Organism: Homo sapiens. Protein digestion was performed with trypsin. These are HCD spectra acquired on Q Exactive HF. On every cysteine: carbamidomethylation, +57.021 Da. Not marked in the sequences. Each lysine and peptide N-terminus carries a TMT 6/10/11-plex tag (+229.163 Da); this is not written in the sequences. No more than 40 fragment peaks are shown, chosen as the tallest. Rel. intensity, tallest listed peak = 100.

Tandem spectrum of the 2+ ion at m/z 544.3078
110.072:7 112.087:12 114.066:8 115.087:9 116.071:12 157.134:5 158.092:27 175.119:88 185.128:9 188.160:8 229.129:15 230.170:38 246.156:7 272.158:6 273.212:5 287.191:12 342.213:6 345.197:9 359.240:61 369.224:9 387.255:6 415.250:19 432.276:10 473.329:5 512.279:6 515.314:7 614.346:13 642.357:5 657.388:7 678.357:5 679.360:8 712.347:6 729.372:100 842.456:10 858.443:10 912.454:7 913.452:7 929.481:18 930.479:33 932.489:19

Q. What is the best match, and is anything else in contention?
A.
1. GQQADLAR [99%]

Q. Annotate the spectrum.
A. 112.087: imm. R-NH3, 157.134: internal LA-CO, 158.092: y1-NH3, 175.119: y1, 185.128: internal LA, 229.129: y2-NH3, 230.170: whole tag, 246.156: y2, 287.191: b1, 342.213: y3-NH3, 359.240: y3, 387.255: a2, 415.250: b2, 515.314: a3, 614.346: b4, 712.347: b5-NH3, 729.372: b5, 842.456: b6

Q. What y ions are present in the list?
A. y1, y2 and y3.

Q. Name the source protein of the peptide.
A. Cadherin-related family member 5 (CDHR5, Q9HBB8), residues 327 to 334.

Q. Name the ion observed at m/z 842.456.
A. m/z 842.456: b6, the first 6 residues (GQQADL), charge 1+.